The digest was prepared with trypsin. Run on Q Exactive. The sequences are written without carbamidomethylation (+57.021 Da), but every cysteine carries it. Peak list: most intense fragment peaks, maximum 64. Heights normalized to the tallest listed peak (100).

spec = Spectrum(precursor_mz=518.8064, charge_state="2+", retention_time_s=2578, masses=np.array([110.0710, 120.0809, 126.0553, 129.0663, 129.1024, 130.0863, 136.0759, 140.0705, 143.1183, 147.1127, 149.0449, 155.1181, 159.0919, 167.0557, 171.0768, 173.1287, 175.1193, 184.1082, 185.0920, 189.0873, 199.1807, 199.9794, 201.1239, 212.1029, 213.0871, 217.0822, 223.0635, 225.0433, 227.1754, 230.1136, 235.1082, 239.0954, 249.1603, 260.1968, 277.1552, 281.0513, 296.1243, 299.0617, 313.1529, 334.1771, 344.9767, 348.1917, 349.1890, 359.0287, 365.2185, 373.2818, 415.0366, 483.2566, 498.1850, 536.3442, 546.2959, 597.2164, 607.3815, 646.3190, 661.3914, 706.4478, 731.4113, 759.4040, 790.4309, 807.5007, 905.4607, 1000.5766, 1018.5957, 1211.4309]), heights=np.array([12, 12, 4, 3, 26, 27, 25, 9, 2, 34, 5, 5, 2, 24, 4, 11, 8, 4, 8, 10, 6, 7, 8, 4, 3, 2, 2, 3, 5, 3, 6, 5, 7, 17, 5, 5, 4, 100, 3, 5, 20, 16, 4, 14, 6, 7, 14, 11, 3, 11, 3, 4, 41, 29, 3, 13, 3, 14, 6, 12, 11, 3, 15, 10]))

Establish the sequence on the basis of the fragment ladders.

Taking the precursor at m/z 518.8064 with its charge of 2+, we get a neutral mass of 1035.598 Da.

y-ion ladder, read starting at the C-terminus, from H2O plus a proton (19.018):
y1 147.1127: +128.0949 = K
y2 260.1968: +113.0841 = L/I
y3 373.2818: +113.0850 = L/I
y4 536.3442: +163.0624 = Y
y5 607.3815: +71.0373 = A
y6 706.4478: +99.0663 = V
y7 807.5007: +101.0529 = T
The last y ion falls 229.10 short of MH+, which corresponds to a gap that fits Q + T (order open)

Combined: [gap 229.10]TVAYLLK. These steps give only the mass of each gap. Mass does not tell L from I, so L stands for either.

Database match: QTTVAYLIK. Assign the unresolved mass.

Gap 229.10 -> QT (229.106)
Total: 1035.596 Da calculated, 1035.598 Da from the precursor.

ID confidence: 99%
Fragment assignments:
147.1127	y1
260.1968	y2
373.2818	y3
536.3442	y4
607.3815	y5
706.4478	y6
807.5007	y7
230.1136	b2
129.1024	y1-H2O
130.0863	y1-NH3
212.1029	b2-H2O
213.0871	b2-NH3
313.1529	b3-H2O
483.2566	b5-H2O
646.3190	b6-H2O
759.4040	b7-H2O
334.1771	internal VAY
348.1917	internal AYL
136.0759	Y immonium